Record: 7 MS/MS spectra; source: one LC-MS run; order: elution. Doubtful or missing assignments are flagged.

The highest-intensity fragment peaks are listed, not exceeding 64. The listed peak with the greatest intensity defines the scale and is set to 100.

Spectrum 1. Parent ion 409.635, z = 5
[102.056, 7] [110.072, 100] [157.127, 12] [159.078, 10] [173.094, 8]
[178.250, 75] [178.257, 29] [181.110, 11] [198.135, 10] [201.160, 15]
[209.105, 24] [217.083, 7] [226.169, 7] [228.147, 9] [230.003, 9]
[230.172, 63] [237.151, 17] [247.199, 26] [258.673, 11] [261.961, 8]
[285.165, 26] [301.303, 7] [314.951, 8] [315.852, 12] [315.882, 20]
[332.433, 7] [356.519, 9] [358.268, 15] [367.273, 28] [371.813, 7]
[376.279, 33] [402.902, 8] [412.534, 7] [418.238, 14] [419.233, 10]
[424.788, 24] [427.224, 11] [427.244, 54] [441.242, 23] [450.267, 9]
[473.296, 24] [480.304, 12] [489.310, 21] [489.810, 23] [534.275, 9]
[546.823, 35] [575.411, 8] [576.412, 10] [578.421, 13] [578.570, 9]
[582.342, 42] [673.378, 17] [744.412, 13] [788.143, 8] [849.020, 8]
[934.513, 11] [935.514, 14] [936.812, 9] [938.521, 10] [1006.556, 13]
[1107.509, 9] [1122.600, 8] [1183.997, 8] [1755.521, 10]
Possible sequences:
* K[+229.1629]DAEAHADEDK[+229.1629]K[+229.1629] - 95%
Molecular formula: C79[13C]12H149N20[15N]3O29 | Intensity explained: 46% | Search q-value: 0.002 | Source protein: Chaperone protein DnaK (dnaK, B8FUN4) | Protein positions: 488-499
Annotated peaks:
102.056 Imm-E
110.072 Imm-H
228.147 b2-H2O++
230.172 intact tag
237.151 b2++
356.519 b8+++
358.268 y1-H2O+
367.273 y2++
376.279 y1+
424.788 y3++
441.242 b6++
473.296 b2+
480.304 y4-H2O++
489.310 y4++
489.810 y4++ isotope
534.275 b8++
546.823 y5++
582.342 y6++
673.378 b4+
744.412 b5+

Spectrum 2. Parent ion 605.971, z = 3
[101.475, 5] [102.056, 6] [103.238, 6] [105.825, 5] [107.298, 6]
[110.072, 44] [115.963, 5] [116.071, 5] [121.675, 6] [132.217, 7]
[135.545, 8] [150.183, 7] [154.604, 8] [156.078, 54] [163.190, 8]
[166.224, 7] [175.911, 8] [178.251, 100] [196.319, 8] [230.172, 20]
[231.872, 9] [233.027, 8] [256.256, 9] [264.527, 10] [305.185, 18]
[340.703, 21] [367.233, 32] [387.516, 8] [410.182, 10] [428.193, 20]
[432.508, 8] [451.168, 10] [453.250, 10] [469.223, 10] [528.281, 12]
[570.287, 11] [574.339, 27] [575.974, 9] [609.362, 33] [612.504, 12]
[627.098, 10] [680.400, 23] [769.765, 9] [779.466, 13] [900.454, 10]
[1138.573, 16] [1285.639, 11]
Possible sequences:
* [+229.1629]-HIEAVEDDLHSNAH - 99%
Molecular formula: C74[13C]4H119N22[15N]O27 | Intensity explained: 44% | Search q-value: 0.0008 | Source protein: GntR domain protein (Dhaf_4413, B8FVL6) | Protein positions: 220-233
Annotated peaks:
102.056 Imm-E
110.072 Imm-H
156.078 y1+
230.172 intact tag
305.185 b3++
340.703 b4++
367.233 b1+
410.182 y4-H2O+
428.193 y4+
609.362 b3+
680.400 b4+
779.466 b5+
1138.573 b8+

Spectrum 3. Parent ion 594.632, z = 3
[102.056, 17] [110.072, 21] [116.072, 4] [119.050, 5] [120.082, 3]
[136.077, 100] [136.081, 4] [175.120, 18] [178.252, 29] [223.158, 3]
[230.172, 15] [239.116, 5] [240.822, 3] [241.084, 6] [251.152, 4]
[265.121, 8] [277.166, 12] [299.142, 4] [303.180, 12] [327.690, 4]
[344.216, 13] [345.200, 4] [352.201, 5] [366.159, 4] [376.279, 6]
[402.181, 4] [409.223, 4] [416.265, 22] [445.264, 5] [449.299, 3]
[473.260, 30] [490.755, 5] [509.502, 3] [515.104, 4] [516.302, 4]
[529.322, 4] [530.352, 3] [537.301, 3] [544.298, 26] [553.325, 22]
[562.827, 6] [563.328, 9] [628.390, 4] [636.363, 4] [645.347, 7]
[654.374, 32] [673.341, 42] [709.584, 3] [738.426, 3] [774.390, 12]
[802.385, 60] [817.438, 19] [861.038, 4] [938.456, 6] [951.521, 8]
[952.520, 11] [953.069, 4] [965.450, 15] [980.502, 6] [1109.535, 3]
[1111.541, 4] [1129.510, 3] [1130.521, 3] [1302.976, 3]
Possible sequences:
* [+229.1629]-NQ[+0.9840]AEEYYTHLQR - 70%
* [+229.1629]-N[+0.9840]QAEEYYTHLQR - 30%
Localization is not certain.
Source protein: Protein GrpE (grpE, B8FUN5) | Protein positions: 73-84
Annotated peaks, assuming the first:
102.056 Imm-E
110.072 Imm-H
136.077 Imm-Y
175.120 y1+
223.158 int(HL-CO)
230.172 intact tag
239.116 int(TH)
251.152 int(HL)
265.121 int(YT)
277.166 y4++
303.180 y2+
327.690 y5++
344.216 b1+
352.201 int(THL)
402.181 int(YTH)
409.223 y6++
416.265 y3+
445.264 a2+
473.260 b2+
490.755 y7++
516.302 a3+
544.298 b3+
553.325 y4+
636.363 y5-H2O+
645.347 a4+
654.374 y5+
673.341 b4+
774.390 a5+
802.385 b5+
817.438 y6+
965.450 b6+
980.502 y7+

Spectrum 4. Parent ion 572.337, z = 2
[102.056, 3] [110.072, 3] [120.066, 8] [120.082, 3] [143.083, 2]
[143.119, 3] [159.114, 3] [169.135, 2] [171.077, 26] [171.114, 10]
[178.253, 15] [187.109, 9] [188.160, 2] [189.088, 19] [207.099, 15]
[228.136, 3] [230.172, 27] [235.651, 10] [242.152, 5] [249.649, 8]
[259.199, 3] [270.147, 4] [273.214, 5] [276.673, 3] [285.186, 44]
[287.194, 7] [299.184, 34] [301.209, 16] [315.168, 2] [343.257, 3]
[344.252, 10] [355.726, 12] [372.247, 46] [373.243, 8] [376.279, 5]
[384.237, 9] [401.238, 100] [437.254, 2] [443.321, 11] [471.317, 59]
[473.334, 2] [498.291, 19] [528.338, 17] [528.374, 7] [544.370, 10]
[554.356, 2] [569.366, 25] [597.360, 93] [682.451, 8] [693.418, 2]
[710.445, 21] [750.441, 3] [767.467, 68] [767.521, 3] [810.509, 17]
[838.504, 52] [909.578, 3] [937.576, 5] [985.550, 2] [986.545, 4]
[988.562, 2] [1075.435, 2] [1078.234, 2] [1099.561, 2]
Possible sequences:
* [+229.1629]-GNPVIGAVST - 99%
Molecular formula: C47[13C]4H87N12[15N]O16 | Intensity explained: 58% | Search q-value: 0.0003 | Source protein: Putative cell wall binding repeat 2-containing protein (Dhaf_4483, B8FWI6) | Protein positions: 936-945
Annotated peaks:
102.056 y1-H2O+
120.066 y1+
143.119 int(IG-CO)
159.114 int(VS-CO)
171.114 int(IG)
187.109 int(VS)
189.088 y2-H2O+
207.099 y2+
228.136 int(GAV)
230.172 intact tag
242.152 int(IGA)
259.199 a1+
287.194 b1+
315.168 int(GAVS)
373.243 a2+
401.238 b2+
498.291 b3+
569.366 a4+
597.360 b4+
682.451 a5+
693.418 b5-NH3+
710.445 b5+
750.441 b6-NH3+
767.467 b6+
810.509 a7+
838.504 b7+
909.578 a8+
937.576 b8+

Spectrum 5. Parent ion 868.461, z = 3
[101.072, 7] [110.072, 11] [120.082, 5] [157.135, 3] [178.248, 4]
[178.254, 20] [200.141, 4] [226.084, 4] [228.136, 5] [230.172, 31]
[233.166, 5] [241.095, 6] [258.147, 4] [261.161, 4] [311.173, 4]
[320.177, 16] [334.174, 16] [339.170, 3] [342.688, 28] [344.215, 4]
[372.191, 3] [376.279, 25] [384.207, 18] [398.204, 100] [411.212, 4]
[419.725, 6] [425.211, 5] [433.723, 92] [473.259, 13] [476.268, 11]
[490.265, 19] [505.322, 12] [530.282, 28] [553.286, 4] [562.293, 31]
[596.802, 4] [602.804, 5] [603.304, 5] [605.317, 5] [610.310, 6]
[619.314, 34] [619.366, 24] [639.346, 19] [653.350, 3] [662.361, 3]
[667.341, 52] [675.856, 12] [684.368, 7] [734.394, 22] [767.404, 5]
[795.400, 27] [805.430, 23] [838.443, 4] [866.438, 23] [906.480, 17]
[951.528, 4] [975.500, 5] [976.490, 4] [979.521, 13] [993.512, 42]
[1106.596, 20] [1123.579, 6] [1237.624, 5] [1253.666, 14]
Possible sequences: not identified

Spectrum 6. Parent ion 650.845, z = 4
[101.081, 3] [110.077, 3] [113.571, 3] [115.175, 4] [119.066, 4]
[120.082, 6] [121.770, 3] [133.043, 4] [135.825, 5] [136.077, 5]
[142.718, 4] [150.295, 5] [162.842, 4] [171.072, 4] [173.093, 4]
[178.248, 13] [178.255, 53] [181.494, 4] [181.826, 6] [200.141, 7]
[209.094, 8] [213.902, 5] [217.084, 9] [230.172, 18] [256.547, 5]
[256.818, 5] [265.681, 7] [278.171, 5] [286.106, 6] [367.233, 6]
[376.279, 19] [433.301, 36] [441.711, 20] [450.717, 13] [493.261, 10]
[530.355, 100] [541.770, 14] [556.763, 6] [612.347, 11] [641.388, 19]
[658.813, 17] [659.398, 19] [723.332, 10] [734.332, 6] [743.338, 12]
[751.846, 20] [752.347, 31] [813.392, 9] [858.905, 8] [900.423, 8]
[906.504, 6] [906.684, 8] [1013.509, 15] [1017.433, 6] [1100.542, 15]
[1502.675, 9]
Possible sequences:
* [+229.1629]-HNNW[+31.9898]SLSTDEGVNLLEPGK[+229.1629] - 85%
Molecular formula: C107[13C]8H180N28[15N]2O38 | Intensity explained: 64% | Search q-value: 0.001 | Source protein: Glutamine synthetase catalytic region (Dhaf_1327, B8G265) | Protein positions: 320-338
Annotated peaks:
217.084 int(TD)
230.172 intact tag
265.681 y3++
367.233 b1+
376.279 y1+
433.301 y2+
441.711 b5-H2O++
450.717 b5++
530.355 y3+
541.770 b7-H2O++
641.388 y4-H2O+
658.813 b9++
659.398 y4+
723.332 b10++
743.338 b11-NH3++
751.846 b11++
752.347 b11++ isotope
813.392 b4+
900.423 b5+
1013.509 b6+
1100.542 b7+
1502.675 b11+

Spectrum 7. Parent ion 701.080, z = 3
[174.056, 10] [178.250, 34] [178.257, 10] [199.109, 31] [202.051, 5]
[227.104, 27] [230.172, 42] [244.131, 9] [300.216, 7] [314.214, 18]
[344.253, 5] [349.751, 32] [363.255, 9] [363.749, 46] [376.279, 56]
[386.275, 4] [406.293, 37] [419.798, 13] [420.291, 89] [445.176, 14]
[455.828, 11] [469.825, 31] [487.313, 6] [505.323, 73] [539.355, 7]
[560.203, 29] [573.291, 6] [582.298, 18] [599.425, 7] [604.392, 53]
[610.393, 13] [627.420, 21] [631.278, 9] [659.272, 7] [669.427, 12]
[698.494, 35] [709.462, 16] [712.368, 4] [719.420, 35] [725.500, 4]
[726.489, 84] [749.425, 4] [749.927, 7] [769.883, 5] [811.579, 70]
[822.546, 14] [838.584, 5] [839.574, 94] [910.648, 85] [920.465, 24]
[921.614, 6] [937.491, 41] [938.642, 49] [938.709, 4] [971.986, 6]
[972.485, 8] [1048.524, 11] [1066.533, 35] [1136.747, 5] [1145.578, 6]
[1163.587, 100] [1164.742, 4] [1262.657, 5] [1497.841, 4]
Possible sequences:
* [+229.1629]-RGIAVIVPEW[+31.9898]DVEK[+229.1629] - 90%
Molecular formula: C90[13C]8H159N21[15N]2O27 | Intensity explained: 85% | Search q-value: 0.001 | Source protein: Pyruvate:ferredoxin oxidoreductase (Dhaf_0054, B8FY18) | Protein positions: 677-690
Annotated peaks:
199.109 int(PE-CO)
227.104 int(PE)
230.172 intact tag
314.214 b4++
363.749 b5++
376.279 y1+
386.275 b1+
420.291 b6++
445.176 int(PEW[+31.9898])
469.825 b7++
487.313 y2-H2O+
505.323 y2+
539.355 b3-NH3+
560.203 int(PEW[+31.9898]D)
573.291 y7-H2O++
582.298 y7++
599.425 a4+
604.392 y3+
610.393 b4-NH3+
627.420 b4+
659.272 int(PEW[+31.9898]DV)
698.494 a5+
709.462 b5-NH3+
719.420 y4+
726.489 b5+
749.425 b11++
749.927 b11++ isotope
811.579 a6+
822.546 b6-NH3+
839.574 b6+
910.648 a7+
920.465 y5-NH3+
921.614 b7-NH3+
937.491 y5+
938.642 b7+
1048.524 y6-H2O+
1066.533 y6+
1136.747 a9+
1145.578 y7-H2O+
1163.587 y7+
1164.742 b9+
1262.657 y8+
1497.841 b11+

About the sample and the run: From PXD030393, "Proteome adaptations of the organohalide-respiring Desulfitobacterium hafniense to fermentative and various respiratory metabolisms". The origin of the sample is Desulfitobacterium hafniense DCB-2. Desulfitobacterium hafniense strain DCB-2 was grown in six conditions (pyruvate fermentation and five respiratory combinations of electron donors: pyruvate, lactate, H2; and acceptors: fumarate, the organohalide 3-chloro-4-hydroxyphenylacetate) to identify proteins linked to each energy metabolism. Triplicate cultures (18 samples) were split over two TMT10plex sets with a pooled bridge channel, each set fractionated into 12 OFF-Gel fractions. Recorded for this sample: strain: DCB-2; material: cells; extract: OFF-Gel peptide fraction; fraction: 03. The proteins were cleaved with trypsin. Fragmentation by HCD; spectra measured on Orbitrap Fusion Lumos.